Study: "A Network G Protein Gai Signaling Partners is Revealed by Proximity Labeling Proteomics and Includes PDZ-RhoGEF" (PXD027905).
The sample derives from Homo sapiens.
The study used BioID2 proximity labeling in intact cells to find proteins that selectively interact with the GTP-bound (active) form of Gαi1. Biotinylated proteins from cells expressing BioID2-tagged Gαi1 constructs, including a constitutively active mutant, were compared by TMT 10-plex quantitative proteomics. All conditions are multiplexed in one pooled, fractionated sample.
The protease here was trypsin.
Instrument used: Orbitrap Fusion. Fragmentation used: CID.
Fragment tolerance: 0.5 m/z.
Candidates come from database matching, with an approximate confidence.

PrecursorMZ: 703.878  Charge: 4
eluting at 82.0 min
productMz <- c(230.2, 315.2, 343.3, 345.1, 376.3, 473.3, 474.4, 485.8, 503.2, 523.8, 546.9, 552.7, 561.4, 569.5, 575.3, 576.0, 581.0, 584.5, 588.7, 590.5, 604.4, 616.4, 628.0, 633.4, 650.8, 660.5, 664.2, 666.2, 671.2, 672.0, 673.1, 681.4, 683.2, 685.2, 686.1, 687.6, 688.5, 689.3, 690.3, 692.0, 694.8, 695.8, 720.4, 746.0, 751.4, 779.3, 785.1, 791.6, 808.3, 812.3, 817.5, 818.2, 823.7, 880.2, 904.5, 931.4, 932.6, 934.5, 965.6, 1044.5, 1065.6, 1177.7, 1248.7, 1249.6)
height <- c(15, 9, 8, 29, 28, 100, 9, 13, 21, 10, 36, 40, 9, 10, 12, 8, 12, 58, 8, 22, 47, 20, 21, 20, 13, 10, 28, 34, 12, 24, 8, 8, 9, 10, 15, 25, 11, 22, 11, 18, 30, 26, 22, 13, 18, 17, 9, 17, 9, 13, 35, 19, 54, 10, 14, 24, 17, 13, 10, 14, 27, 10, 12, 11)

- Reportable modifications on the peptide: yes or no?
  Yes, the peptide is modified: a TMT 6/10/11-plex tag on the N-terminus.

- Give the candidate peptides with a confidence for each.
  (+229.16)-DQRPVNHLHQNSLLNQQTWVR
Estimated confidence: confident, 99%

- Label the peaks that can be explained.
  b3++ 315.2
b1+ 345.1
b2+ 473.3
b2+ isotope 474.4
b12+++ 552.7
y4+ 561.4
b15+++ 666.2
y5+ 689.3
y5+ isotope 690.3
b11++ 785.1
y13++ 812.3
y6+ 817.5
y20+++ 823.7
y7+ 931.4
y7+ isotope 932.6
y8+ 1044.5

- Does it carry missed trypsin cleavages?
  The peptide contains none.

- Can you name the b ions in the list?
  b1, b2, b3, b11, b12 and b15.

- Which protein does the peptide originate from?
  Rho GTPase-activating protein 21 (ARHGAP21, Q5T5U3), residues 648 to 668.